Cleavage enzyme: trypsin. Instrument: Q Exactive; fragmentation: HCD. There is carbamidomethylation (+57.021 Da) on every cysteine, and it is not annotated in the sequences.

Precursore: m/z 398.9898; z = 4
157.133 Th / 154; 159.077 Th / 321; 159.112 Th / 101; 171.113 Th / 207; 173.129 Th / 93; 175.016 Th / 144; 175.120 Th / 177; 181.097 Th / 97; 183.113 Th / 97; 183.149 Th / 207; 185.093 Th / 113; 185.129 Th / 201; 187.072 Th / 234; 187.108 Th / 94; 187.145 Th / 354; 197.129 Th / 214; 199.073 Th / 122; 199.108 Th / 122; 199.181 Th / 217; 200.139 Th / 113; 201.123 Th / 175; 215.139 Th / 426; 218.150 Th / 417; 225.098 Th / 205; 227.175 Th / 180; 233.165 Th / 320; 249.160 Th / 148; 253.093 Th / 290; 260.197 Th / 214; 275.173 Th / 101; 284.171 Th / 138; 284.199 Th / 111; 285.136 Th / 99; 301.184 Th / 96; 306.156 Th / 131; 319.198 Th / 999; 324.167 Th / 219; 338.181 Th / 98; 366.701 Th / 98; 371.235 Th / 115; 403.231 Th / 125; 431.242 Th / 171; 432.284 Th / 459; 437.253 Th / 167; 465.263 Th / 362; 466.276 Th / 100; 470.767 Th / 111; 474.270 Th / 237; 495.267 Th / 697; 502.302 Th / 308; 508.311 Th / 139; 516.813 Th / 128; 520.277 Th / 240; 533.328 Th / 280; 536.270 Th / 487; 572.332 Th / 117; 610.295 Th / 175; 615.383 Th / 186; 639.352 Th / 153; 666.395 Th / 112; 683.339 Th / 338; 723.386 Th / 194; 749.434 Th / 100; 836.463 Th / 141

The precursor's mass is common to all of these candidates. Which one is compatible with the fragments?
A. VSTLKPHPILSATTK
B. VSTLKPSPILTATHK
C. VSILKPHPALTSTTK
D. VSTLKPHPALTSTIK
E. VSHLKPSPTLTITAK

Candidate E, VSHLKPSPTLTITAK. Count of matched b and y ions: 1 for A, 2 for B, 1 for C, 3 for D and 10 for E.

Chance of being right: 0.99
Interpreted peaks: 218.150 (y2); 319.198 (y3); 432.284 (y4); 533.328 (y5); 466.276 (y9²⁺); 187.108 (b2); 324.167 (b3); 437.253 (b4); 749.434 (b7); 474.270 (b9²⁺); 200.139 (y2-H2O); 201.123 (y2-NH3); 301.184 (y3-H2O); 306.156 (b3-H2O); 366.701 (b7-NH3²⁺); 465.263 (b9-H2O²⁺); 572.332 (b11-H2O²⁺); 159.112 (a2); 338.181 (int SHL)